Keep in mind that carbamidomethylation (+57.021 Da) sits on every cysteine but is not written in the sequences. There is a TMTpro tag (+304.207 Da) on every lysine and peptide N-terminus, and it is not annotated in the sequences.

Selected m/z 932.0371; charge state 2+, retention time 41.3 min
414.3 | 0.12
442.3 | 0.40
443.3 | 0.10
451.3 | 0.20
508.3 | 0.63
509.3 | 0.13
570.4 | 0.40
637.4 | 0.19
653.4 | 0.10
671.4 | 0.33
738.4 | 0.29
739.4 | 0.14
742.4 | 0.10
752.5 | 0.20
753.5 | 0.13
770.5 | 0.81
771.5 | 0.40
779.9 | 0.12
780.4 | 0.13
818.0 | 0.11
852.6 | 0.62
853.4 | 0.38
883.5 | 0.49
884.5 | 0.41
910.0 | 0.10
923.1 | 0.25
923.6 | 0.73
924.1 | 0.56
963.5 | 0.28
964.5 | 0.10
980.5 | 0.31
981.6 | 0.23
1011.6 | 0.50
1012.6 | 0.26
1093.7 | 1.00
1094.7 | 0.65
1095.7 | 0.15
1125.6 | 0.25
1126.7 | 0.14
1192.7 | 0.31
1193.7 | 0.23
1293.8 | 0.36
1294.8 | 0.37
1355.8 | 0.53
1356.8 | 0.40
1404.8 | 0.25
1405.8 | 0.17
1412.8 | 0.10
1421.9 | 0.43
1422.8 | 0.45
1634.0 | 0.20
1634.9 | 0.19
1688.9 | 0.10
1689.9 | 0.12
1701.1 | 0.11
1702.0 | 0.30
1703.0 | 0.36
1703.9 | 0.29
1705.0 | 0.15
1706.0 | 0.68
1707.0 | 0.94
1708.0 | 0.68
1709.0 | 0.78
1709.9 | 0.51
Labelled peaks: y1+ +K at 451.3, y2+ +G at 508.3, y3+ +E at 637.4, y4+ +T at 738.4, y5+ +N at 852.6, y6+ +Q at 980.5, y7+ +L at 1093.7, y8+ +V at 1192.7, y9+ +T at 1293.8, y10+ +Q at 1421.9, b1+ +H at 442.3, b2+ +Q at 570.4, b3+ +T at 671.4, b4+ +V at 770.5, b5+ +L at 883.5, b6+ +Q at 1011.6, b7+ +N at 1125.6, b9+ +TE at 1355.8, b10+ +G at 1412.8, y6-NH3+ at 963.5, y10-NH3+ at 1404.8, b3-H2O+ at 653.4, b4-H2O+ at 752.5, a1+ at 414.3, a4+ at 742.4, p-H2O++ at 923.1, b1+ isotope at 443.3, y2+ isotope at 509.3, y4+ isotope at 739.4, b4+ isotope at 771.5, y5+ isotope at 853.4, y6-NH3+ isotope at 964.5, y6+ isotope at 981.6, b6+ isotope at 1012.6, y7+ isotope at 1094.7, b7+ isotope at 1126.7, y8+ isotope at 1193.7, y9+ isotope at 1294.8, b9+ isotope at 1356.8, y10-NH3+ isotope at 1405.8, y10+ isotope at 1422.8
Interpretation: HQTVLQNTEGK
Assignment confidence: 99%
Mods: only the fixed ones; Theoretical neutral mass: 1862.0507 Da; Precursor error: +4.8 ppm; Backbone bonds with an ion: 10 of 10; Protein: Serotransferrin (TF, F7DHR8); Protein's organism: Macaca mulatta; Neutral mass: 1862.060 Da

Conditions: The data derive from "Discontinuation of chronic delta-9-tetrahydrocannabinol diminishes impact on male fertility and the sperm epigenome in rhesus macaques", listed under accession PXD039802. The sample was sourced from Macaca mulatta. Recorded for this sample: run type: fraction series; material: seminal fluid; mixed conditions: pre-THC, moderate THC, heavy THC and post-discontinuation samples plus pooled reference. Protein digestion was performed with trypsin. Instrument for these spectra: Orbitrap Fusion. MS2 resolution: low (0.5 m/z tolerance).